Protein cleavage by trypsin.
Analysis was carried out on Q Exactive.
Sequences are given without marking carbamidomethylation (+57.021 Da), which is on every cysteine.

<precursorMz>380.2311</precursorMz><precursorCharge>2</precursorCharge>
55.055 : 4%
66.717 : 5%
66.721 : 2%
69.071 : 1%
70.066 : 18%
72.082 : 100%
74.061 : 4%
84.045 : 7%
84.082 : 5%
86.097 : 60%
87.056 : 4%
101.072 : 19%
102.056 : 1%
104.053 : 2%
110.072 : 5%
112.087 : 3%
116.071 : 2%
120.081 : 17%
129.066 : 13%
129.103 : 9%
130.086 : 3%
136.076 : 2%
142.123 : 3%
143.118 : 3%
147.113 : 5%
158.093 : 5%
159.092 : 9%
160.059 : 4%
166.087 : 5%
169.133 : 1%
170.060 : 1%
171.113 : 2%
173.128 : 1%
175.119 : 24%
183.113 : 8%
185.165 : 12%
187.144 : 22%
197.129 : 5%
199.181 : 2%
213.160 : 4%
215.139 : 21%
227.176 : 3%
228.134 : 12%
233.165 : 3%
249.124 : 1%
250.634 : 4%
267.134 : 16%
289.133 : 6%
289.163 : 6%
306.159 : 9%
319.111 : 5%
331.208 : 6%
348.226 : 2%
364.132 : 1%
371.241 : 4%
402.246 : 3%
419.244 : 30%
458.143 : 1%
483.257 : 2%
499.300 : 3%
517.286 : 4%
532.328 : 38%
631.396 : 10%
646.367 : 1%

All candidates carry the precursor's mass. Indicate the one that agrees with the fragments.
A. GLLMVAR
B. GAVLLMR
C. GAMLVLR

B.

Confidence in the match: 99%
Matched peaks: 175.119 y1 +R, 306.159 y2 +M, 419.244 y3 +L, 532.328 y4 +L, 631.396 y5 +V, 129.066 b2 +GA, 228.134 b3 +V, 158.093 y1-NH3, 289.133 y2-NH3, 101.072 a2, 143.118 internal-AV-CO, 171.113 internal-AV, 185.165 internal-VL-CO, 199.181 internal-LL-CO, 213.160 internal-VL, 227.176 internal-LL, 72.082 imm V, 86.097 imm L/I, 104.053 imm M, 112.087 imm R-NH3